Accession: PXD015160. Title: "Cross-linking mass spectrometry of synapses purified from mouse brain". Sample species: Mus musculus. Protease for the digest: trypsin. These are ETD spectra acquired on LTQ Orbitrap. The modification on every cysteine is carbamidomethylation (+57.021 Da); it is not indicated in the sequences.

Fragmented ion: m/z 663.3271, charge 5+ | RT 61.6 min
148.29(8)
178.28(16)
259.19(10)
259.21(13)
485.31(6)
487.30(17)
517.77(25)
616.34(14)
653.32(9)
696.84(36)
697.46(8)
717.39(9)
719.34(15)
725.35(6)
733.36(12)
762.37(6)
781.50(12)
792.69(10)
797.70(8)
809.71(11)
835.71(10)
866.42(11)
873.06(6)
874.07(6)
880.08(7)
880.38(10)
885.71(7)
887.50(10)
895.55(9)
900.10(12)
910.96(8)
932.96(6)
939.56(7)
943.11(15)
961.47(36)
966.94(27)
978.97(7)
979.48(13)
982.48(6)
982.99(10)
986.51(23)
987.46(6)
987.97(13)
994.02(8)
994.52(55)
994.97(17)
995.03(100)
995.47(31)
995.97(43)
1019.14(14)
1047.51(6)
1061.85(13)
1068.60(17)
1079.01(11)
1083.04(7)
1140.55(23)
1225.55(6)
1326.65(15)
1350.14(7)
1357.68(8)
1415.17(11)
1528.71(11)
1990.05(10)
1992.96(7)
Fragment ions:
616.34  c6
961.47  z18^2
Sequence: AVEAVEGGEVTFSVDLTVASSGEWFLDGEALK (confidence 55%)